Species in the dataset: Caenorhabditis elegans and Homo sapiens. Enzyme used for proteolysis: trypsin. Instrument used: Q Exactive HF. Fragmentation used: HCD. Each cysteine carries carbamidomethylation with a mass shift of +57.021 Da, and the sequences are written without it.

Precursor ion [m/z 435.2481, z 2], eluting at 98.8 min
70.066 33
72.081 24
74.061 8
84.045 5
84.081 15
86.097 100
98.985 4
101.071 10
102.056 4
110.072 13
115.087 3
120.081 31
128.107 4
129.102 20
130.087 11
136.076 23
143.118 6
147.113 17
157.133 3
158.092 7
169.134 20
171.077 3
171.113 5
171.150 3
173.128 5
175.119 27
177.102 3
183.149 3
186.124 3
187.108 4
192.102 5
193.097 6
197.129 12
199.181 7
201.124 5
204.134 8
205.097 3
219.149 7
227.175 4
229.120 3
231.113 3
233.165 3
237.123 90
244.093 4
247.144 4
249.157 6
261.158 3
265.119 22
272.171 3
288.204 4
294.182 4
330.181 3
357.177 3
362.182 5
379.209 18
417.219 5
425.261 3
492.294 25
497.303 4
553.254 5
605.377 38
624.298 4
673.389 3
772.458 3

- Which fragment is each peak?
  175.119 [y1]; 379.209 [y3]; 492.294 [y4]; 605.377 [y5]; 265.119 [b2]; 158.092 [y1-NH3]; 362.182 [y3-NH3]; 74.061 [a1]; 237.123 [a2]; 143.118 [internal IG-CO]; 171.113 [internal IG]; 177.102 [internal GF-CO]; 199.181 [internal LI-CO]; 205.097 [internal GF]; 227.175 [internal LI]; 86.097 [imm L/I]; 120.081 [imm F]; 136.076 [imm Y]

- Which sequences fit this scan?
  - TYLIGFR	95%

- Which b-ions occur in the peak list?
  b2.

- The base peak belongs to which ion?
  m/z: 86.097 | Ion: imm L/I | Description: the immonium ion of leucine or isoleucine

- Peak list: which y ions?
  y1, y3, y4 and y5.